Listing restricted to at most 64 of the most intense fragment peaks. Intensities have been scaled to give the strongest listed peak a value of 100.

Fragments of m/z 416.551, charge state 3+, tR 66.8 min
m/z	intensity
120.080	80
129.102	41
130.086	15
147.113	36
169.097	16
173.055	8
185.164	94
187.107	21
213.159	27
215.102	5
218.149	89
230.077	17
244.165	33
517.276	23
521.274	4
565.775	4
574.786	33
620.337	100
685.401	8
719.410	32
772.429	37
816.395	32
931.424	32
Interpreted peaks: imm F = 120.080, y1-18 = 129.102, y1-17 = 130.086, y1 = 147.113, internal-DG = 173.055, a2 = 187.107, b2 = 215.102, y2 = 218.149, internal-DGG = 230.077, y10(2+) = 517.276, y11(2+) = 574.786, y6 = 685.401, y7 = 772.429
Assignment: VDGGFSVRPDAK
Estimated probability: 99%
Could also be: none
PTMs: none
Protein match: Methyl-accepting chemotaxis protein McpG (mcpG, Q88N45)
Residues: 103-114
Observed mass: 1246.631 Da

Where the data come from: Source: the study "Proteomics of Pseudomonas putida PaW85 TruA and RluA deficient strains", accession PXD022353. The origin of the sample is Pseudomonas putida KT2440. Sample details: strain: PaW85 (KT2440 isogenic); material: whole cells; genotype: rluA deletion; medium: M9 glucose + casamino acids; time: mid-log phase. The digesting enzyme was trypsin. The mass spectrometer used for acquisition was LTQ Orbitrap XL.